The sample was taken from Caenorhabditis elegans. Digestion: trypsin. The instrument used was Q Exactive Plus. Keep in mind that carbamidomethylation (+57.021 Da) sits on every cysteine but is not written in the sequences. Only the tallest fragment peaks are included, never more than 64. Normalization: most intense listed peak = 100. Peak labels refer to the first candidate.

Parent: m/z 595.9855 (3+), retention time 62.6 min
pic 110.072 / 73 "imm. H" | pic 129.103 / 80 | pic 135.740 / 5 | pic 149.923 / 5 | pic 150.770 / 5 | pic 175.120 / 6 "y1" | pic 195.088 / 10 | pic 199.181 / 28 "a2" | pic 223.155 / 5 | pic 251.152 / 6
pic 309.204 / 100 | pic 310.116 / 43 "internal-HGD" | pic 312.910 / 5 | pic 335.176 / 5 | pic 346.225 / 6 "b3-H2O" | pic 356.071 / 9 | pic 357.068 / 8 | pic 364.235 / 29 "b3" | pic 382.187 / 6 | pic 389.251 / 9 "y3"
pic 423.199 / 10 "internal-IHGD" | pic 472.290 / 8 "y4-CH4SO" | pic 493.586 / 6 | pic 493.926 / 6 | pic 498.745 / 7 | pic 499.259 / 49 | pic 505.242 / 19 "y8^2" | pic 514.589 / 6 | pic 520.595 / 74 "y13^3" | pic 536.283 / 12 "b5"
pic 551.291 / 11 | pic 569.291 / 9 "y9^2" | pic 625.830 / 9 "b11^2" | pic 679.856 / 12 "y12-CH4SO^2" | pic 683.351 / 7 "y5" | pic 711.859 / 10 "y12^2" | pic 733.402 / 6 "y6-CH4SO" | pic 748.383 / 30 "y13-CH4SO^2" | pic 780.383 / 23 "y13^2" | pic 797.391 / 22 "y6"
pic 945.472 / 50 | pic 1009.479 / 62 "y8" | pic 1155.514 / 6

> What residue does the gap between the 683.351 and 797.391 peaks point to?
The step is 114.040; asparagine (N) has residue mass 114.043 and matches it.

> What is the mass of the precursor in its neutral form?
Subtract 1.00728 from the m/z and multiply the result by 3: 1784.935 Da.

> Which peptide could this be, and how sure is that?
1) IIHGDIKPDNFM[+15.9949]ITR (0.99)